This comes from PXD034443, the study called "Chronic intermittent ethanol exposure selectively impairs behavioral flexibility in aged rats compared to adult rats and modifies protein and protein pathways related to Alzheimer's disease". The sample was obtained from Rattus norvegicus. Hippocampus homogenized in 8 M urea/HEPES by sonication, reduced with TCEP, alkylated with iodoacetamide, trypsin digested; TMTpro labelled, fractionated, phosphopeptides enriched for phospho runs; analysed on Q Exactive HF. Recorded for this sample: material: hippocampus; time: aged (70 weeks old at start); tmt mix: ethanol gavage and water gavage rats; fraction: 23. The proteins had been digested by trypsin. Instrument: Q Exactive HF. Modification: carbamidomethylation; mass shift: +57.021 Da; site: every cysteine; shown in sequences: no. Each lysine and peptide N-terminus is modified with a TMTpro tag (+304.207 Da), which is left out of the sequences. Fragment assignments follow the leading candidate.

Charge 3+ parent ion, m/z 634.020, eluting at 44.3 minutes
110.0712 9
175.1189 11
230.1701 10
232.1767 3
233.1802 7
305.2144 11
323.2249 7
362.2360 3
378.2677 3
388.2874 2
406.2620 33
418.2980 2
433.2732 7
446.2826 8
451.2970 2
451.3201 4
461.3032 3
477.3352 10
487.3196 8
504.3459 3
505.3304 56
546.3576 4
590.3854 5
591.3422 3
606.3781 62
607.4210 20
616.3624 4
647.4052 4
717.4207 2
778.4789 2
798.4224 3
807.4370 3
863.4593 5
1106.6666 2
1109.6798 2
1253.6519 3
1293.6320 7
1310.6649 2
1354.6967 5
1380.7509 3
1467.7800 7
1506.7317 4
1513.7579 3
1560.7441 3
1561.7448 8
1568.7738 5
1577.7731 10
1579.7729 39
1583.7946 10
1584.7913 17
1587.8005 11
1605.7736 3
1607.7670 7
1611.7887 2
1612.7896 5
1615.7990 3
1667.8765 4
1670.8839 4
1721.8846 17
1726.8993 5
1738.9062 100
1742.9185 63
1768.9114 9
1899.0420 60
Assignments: 175.1189 -> y1 +R | 607.4210 -> y2 +K | 1253.6519 -> y7 | 1354.6967 -> y8 +T | 1467.7800 -> y9 +L | 433.2732 -> b1 +Q | 546.3576 -> b2 +L | 647.4052 -> b3 +T | 807.4370 -> b4 +C | 1293.6320 -> b8 | 305.2144 -> tag ion
Candidates:
- QLTCLEEDKR | 0.90
Molecular formula: C68[13C]14H140N18[15N]4O26S | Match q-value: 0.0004 | From protein: Voltage-dependent L-type calcium channel subunit alpha-1C (Cacna1c, P22002) | Position in protein: 1897-1906 | Organism: Rattus norvegicus | Stretches of unproven order: L5-D8